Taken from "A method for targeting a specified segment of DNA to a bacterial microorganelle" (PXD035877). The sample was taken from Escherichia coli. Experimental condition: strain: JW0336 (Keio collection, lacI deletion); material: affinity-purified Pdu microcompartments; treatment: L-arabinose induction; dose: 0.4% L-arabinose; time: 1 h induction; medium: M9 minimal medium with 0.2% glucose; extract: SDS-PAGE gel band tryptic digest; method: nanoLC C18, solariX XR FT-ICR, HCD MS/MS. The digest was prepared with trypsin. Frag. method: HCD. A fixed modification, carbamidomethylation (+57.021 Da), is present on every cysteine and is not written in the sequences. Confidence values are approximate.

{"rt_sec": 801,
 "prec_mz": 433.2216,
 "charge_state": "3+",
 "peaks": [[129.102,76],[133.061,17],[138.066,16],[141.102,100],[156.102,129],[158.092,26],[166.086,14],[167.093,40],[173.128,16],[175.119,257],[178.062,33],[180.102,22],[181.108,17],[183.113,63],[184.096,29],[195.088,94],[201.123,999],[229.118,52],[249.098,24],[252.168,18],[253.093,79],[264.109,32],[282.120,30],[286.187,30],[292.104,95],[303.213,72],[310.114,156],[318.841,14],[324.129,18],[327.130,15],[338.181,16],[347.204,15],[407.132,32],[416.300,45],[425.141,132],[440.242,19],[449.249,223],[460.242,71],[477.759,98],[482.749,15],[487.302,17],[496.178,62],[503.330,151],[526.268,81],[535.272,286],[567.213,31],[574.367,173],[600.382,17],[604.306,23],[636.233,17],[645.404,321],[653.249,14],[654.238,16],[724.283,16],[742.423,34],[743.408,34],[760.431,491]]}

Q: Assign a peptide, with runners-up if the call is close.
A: {"DIDGHDAASIKR": "secure, 99%"}

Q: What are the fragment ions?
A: y1-NH3 = 158.092 | int. GH-CO = 167.093 | y1 = 175.119 | int. GH = 195.088 | a2 = 201.123 | b2 = 229.118 | y4(2+) = 252.168 | int. HD = 253.093 | y2-NH3 = 286.187 | y2 = 303.213 | int. DGH = 310.114 | y9(3+) = 318.841 | int. HDA = 324.129 | b6(2+) = 327.130 | y3 = 416.300 | int. DGHD = 425.141 | y8-H2O(2+) = 440.242 | y8(2+) = 449.249 | y9(2+) = 477.759 | y4 = 503.330 | y10-H2O(2+) = 526.268 | y10(2+) = 535.272 | y5 = 574.367 | y6 = 645.404 | b6 = 653.249 | b7 = 724.283 | y7-H2O = 742.423 | y7-NH3 = 743.408 | y7 = 760.431